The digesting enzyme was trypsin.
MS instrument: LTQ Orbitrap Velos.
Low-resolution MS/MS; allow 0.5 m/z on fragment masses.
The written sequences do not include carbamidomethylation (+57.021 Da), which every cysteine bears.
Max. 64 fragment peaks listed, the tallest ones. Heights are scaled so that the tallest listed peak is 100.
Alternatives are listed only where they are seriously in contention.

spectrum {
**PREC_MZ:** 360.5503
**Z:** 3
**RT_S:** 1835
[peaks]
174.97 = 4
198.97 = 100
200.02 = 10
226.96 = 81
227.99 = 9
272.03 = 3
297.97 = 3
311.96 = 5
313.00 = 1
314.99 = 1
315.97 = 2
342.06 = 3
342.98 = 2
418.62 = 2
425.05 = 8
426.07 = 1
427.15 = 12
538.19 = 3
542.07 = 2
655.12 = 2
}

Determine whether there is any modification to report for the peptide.
Nope.

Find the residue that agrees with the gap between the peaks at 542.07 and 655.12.
Delta = 113.05; match: leucine or isoleucine (L/I) (residue mass 113.08).

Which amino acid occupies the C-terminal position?
Residue: arginine (R).

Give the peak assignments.
a2 (198.97), b2 (226.96), y6++ (427.15), y3 (425.05), y2 (311.96), y1 (174.97), b4++ (272.03), y4 (538.19), b5 (655.12), b4 (542.07), y3 M+1 (426.07)

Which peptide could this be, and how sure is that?
1. LIEWLLHR, probability 99%

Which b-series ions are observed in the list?
b2, b4 and b5.

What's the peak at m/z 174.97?
The signal at m/z 174.97 is annotated y1: the last residue (R), charge 1+.